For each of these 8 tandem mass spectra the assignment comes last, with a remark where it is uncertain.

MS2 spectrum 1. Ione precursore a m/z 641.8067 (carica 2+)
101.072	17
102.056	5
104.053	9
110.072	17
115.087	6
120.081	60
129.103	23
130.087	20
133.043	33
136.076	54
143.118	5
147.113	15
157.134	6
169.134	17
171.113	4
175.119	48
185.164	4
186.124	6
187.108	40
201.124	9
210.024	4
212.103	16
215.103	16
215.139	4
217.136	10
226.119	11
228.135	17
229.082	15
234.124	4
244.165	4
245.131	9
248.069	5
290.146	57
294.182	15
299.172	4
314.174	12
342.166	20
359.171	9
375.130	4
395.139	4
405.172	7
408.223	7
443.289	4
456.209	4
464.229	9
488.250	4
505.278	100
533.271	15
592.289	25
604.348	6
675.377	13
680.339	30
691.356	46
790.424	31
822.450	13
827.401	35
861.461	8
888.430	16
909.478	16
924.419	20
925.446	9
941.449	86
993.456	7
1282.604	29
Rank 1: (fo)-EAINFFKDDR (confidence 85%); or other (confidence 15%)
Ion assignments: 102.056 Imm-E, 120.081 Imm-F, 175.119 y(1), 229.082 b(2), 290.146 y(2), 299.172 int(AIN), 314.174 a(3), 342.166 b(3), 405.172 y(3), 456.209 b(4), 533.271 y(4), 680.339 y(5), 827.401 y(6), 924.419 y(7)-NH3, 941.449 y(7), 1282.604 prec

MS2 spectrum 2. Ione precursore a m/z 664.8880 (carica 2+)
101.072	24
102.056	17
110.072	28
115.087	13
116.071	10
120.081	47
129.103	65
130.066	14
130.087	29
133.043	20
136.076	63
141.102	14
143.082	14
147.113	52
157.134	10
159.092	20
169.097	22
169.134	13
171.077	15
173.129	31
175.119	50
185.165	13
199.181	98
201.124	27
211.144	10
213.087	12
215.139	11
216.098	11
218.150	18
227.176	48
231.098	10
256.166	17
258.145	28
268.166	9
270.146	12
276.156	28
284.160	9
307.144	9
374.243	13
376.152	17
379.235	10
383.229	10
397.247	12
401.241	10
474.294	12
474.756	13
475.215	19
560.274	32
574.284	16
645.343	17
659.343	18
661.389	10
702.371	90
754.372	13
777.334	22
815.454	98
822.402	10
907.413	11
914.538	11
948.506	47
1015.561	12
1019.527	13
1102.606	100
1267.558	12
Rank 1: IISTVIGWQK(fo)R (confidence 90%)
Ion assignments: 101.072 Imm-Q, 159.092 Imm-W, 175.119 y(1), 199.181 a(2), 227.176 b(2), 397.247 b(4)-H2O, 401.241 int(ISTV), 645.343 y(4), 702.371 y(5), 815.454 y(6), 1015.561 y(8), 1102.606 y(9)

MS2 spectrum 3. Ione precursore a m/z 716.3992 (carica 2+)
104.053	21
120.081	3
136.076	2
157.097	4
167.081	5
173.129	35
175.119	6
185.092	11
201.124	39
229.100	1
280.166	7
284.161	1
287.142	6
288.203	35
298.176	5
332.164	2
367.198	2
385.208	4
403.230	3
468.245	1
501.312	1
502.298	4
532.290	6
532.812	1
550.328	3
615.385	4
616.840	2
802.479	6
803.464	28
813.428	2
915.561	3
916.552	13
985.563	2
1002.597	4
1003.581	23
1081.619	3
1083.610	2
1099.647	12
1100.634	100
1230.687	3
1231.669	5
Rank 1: SLMPSLSTLVN(deam)LR (confidence 99%)
Ion assignments: 104.053 Imm-M, 157.097 int(PS-CO), 167.081 int(PS-H2O), 173.129 a(2), 175.119 y(1), 185.092 int(PS), 201.124 b(2), 229.100 int(MP), 280.166 int(PSL-H2O), 288.203 y(2), 298.176 int(PSL), 332.164 b(3), 385.208 int(PSLS), 403.230 y(3), 502.298 y(4), 615.385 y(5), 803.464 y(7), 916.552 y(8), 985.563 y(9)-H2O, 1003.581 y(9), 1083.610 y(10)-NH3, 1100.634 y(10), 1231.669 y(11)

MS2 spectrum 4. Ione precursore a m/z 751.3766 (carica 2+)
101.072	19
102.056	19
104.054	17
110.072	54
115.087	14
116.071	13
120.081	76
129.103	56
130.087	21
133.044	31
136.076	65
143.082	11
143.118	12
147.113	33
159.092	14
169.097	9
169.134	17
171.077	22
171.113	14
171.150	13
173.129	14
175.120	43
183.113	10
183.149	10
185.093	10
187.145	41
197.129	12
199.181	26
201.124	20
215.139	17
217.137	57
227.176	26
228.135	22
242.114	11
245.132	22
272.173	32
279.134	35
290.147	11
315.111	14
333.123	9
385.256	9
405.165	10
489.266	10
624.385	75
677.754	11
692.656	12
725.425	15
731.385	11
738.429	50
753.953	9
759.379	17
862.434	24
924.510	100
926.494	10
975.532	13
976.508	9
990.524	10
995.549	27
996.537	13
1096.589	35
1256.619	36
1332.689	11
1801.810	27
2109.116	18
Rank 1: MIC(cam)TAWNPAALPR with an M+1 precursor (confidence 99%)
Ion assignments: 104.054 Imm-M, 133.044 Imm-C(cam), 159.092 Imm-W, 175.120 y(1), 217.137 a(2), 245.132 b(2), 272.173 y(2), 315.111 int(C(cam)TA-H2O), 333.123 int(C(cam)TA), 385.256 y(3), 405.165 b(3), 624.385 y(6), 738.429 y(7), 924.510 y(8), 995.549 y(9), 1096.589 y(10), 1256.619 y(11)

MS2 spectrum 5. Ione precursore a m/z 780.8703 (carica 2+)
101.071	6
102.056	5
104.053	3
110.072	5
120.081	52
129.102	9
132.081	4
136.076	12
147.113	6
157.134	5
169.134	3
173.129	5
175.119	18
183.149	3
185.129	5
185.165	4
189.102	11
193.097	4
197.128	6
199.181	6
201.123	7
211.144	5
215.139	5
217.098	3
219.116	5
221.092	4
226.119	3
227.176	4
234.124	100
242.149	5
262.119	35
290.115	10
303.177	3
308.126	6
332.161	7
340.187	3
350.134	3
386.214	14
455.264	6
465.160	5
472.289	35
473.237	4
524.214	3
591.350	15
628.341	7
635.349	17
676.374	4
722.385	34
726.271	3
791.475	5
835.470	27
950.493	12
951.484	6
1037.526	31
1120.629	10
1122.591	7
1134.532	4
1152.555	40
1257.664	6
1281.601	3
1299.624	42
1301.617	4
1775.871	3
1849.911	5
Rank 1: (cam)-GFFDSDLSYPTVR (confidence 65%); or other (confidence 35%)
Ion assignments: 120.081 Imm-F, 136.076 Imm-Y, 173.129 int(LS-CO), 175.119 y(1), 201.123 int(LS), 234.124 a(2), 262.119 b(2), 350.134 int(FDS), 455.264 y(4)-NH3, 465.160 int(FDSD), 472.289 y(4), 524.214 b(4), 635.349 y(5), 722.385 y(6), 726.271 b(6), 835.470 y(7), 950.493 y(8), 1037.526 y(9), 1152.555 y(10), 1299.624 y(11)

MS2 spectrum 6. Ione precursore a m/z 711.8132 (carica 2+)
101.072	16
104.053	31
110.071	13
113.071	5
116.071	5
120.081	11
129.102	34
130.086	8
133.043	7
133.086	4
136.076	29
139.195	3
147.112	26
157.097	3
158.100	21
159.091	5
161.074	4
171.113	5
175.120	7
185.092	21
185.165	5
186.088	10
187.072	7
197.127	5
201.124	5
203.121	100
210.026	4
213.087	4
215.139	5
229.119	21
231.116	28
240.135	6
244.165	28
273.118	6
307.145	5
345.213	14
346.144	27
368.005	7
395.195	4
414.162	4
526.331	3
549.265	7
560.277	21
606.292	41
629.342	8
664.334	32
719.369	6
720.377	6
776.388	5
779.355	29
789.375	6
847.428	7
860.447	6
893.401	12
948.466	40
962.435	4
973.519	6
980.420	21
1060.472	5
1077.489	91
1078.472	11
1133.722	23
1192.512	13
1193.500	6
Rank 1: MVDPSNN(deam)GFDTPK (confidence 99%)
Ion assignments: 104.053 Imm-M, 120.081 Imm-F, 129.102 y(1)-H2O, 130.086 y(1)-NH3, 147.112 y(1), 157.097 int(PS-CO), 185.092 int(PS), 203.121 a(2), 213.087 int(DP), 231.116 b(2), 244.165 y(2), 345.213 y(3), 346.144 b(3), 414.162 int(DPSN), 664.334 y(6), 779.355 y(7), 893.401 y(8), 980.420 y(9), 1060.472 y(10)-NH3, 1077.489 y(10), 1192.512 y(11)

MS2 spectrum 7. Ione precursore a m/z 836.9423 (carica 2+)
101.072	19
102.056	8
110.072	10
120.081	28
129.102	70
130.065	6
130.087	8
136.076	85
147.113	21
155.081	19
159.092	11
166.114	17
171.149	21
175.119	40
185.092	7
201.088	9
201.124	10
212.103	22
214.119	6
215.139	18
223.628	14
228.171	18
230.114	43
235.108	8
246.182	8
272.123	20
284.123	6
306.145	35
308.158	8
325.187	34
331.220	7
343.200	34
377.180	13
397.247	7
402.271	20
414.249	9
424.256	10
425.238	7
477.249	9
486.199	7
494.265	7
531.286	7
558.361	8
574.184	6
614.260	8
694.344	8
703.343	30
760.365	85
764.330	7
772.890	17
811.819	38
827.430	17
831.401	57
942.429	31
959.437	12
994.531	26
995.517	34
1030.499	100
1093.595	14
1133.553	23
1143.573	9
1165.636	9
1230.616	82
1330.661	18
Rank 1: QTLVSIAQAGPEMQAK with an M+1 precursor (confidence 99%)
Ion assignments: 101.072 a(1), 102.056 Imm-E, 129.102 y(1)-H2O, 130.087 y(1)-NH3, 147.113 y(1), 155.081 int(GP), 201.124 y(2)-NH3, 212.103 b(2)-H2O, 215.139 int(TL), 230.114 b(2), 284.123 int(GPE), 325.187 b(3)-H2O, 343.200 b(3), 424.256 b(4)-H2O, 425.238 b(4)-NH3, 477.249 y(4), 486.199 int(PEMQ), 703.343 y(6), 760.365 y(7), 827.430 prec-H2O²⁺, 831.401 y(8), 942.429 y(9)-NH3, 1030.499 y(10), 1143.573 y(11), 1230.616 y(12)

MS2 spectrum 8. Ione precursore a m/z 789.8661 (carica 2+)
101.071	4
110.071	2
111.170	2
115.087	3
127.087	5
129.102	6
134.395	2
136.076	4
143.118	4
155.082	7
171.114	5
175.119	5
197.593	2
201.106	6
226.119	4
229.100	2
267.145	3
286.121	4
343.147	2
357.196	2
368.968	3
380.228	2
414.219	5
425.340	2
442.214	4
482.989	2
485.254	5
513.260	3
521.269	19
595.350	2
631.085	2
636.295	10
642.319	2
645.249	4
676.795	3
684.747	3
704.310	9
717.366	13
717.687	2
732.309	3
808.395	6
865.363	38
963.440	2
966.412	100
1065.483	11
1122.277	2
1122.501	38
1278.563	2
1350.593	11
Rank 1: VAGPMGVTGGDDTSGTR with an M+1 precursor (confidence 99%)
Ion assignments: 127.087 int(GP-CO), 143.118 a(2), 155.082 int(GP), 171.114 b(2), 175.119 y(1), 201.106 int(PM-CO), 226.119 int(AGP), 229.100 int(PM), 286.121 int(GPM), 521.269 y(5), 636.295 y(6), 704.310 y(15)²⁺, 865.363 y(9), 966.412 y(10), 1065.483 y(11), 1122.501 y(12), 1350.593 y(14)

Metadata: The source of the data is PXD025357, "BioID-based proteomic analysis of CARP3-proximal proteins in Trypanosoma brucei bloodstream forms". The sample originates from Trypanosoma brucei. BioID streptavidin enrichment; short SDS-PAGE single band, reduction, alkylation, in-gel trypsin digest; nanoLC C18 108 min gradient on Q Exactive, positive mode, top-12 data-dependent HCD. The digestion used trypsin. Instrument: Q Exactive. Where isotope peaks gave a fragment's charge, it was converted to its singly charged m/z.